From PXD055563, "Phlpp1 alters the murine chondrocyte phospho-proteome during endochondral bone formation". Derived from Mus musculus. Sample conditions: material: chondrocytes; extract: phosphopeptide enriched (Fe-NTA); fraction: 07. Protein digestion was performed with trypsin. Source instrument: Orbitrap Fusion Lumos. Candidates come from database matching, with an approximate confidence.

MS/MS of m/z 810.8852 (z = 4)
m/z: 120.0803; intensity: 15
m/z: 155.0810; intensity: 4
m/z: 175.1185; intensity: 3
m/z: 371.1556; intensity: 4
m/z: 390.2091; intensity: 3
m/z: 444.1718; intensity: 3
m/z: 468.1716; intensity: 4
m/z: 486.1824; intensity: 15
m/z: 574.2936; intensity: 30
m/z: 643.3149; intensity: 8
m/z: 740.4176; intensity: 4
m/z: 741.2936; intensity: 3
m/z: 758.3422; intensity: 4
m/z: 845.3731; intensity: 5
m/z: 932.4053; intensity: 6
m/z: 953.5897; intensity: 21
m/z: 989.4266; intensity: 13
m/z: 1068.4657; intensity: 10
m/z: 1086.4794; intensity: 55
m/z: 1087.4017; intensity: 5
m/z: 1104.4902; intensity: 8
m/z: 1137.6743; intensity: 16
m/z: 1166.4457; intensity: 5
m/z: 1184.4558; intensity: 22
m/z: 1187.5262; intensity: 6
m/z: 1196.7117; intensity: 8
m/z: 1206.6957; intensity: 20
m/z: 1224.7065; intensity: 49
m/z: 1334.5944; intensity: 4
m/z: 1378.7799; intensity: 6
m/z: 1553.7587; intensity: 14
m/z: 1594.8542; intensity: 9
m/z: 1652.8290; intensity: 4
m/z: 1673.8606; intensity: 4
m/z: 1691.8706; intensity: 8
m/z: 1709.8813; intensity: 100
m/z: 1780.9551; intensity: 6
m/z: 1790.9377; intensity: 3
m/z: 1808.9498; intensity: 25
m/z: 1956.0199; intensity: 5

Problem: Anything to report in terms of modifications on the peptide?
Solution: Yes, this peptide has a TMTpro tag on the N-terminus, a TMTpro tag on K2 and phosphorylation on S20.

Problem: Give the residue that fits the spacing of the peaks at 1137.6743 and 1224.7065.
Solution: The gap comes to 87.0322. The residue that fits is serine (S), residue mass 87.0320.

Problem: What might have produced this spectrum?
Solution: [+304.2071]-SK[+304.2071]EPSSPGTDDVFTPGSSDS[+79.9663]PSSQR 98%

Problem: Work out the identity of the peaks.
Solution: y1 = 175.1185 | y3 = 390.2091 | y5 = 574.2936 | y6 = 741.2936 | y10 = 1087.4017 | y11 = 1184.4558 | b3 = 953.5897 | b5 = 1137.6743 | b6 = 1224.7065 | b8 = 1378.7799 | b9^2 = 740.4176 | b10 = 1594.8542 | b11 = 1709.8813 | b12 = 1808.9498 | b13 = 1956.0199 | y6-H3PO4 = 643.3149 | y7-H3PO4 = 758.3422 | y8-H3PO4 = 845.3731 | y9-H3PO4 = 932.4053 | y10-H3PO4 = 989.4266 | y11-H3PO4 = 1086.4794 | y11-H2O = 1166.4457 | y12-H3PO4 = 1187.5262 | y13-H3PO4 = 1334.5944 | b6-H2O = 1206.6957 | b11-H2O = 1691.8706 | b12-H2O = 1790.9377 | a6 = 1196.7117 | a12 = 1780.9551 | internal-PG = 155.0810 | internal-PGTD = 371.1556 | internal-PGSSD = 444.1718 | internal-PGTDD = 486.1824 | immonium F = 120.0803

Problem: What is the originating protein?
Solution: Sodium/hydrogen exchanger 1 (Slc9a1, Q61165), residues 771 to 795.